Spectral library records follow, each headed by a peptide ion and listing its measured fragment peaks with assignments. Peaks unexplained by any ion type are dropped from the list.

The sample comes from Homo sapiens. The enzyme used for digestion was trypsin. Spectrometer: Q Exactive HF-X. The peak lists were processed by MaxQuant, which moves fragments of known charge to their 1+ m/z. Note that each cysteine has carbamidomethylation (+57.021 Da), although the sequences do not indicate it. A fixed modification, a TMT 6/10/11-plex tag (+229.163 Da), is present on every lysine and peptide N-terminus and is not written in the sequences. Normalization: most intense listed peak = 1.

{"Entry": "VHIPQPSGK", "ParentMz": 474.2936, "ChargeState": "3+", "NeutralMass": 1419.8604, "mz": [101.071,110.072,157.098,185.093,198.124,224.104,226.119,230.171,233.653,242.114,301.245,329.240,376.277,433.298,438.304,466.299,520.331,551.388,579.384,617.384,727.433,728.414], "intensity": [0.037,0.285,0.038,0.032,0.113,0.033,0.180,0.901,0.047,0.031,0.146,0.406,0.216,0.204,0.152,1.000,0.280,0.119,0.383,0.687,0.039,0.050], "label": ["imm. Q","imm. H","internal PS-CO","internal PS","internal PQ-CO","internal PSG-H2O","internal PQ","cleaved tag","b2++","internal PSG","a1","b1","y1","y2","a2","b2","y3","a3","b3","y4","y5-H2O","y5-NH3"]}
Confidence in the match: confident

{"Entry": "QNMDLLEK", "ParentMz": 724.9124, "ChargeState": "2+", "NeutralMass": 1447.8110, "mz": [102.055,230.171,330.235,358.230,361.118,376.277,444.279,472.273,487.309,505.320,575.319,603.314,618.404,718.341,731.489,831.426,846.516,944.510,977.556,1073.551,1091.602,1448.828], "intensity": [0.023,1.000,0.130,0.180,0.028,0.351,0.030,0.104,0.023,0.133,0.039,0.043,0.092,0.358,0.163,0.130,0.056,0.089,0.038,0.048,0.080,0.532], "label": ["imm. E","cleaved tag","a1","b1","internal NMD","y1","a2","b2","y2-H2O","y2","a3","b3","y3","b4","y4","b5","y5","b6","y6","b7","y7","prec"]}
Confidence in the match: confident

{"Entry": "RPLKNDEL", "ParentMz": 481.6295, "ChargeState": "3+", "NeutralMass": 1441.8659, "mz": [102.055,112.087,132.102,193.640,230.171,243.135,936.641,1039.716,1050.684,1067.705,1165.712,1182.738,1283.786,1294.755,1311.777,1442.874], "intensity": [0.086,0.040,0.070,0.061,0.908,0.046,0.235,0.054,0.088,0.071,0.236,1.000,0.137,0.044,0.102,0.968], "label": ["imm. E","imm. R-NH3","y1","b1++","cleaved tag","y2-H2O","b4-NH3","a5","b5-NH3","b5","b6-NH3","b6","a7","b7-NH3","b7","prec"]}
Confidence in the match: fairly confident

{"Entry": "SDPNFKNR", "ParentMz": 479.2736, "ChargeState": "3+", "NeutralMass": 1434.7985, "mz": [112.087,120.081,158.093,175.119,230.171,272.136,289.208,317.203,414.219,432.230,529.283,643.326,890.506,987.559,1004.586,1435.807], "intensity": [0.045,0.078,0.041,0.203,0.703,0.027,0.032,0.085,0.031,0.763,0.027,0.047,0.034,0.092,1.000,0.172], "label": ["imm. R-NH3","imm. F","y1-NH3","y1","cleaved tag","y2-NH3","a1","b1","b2-H2O","b2","b3","b4","y5-NH3","y6-NH3","y6","prec"]}
Confidence in the match: confident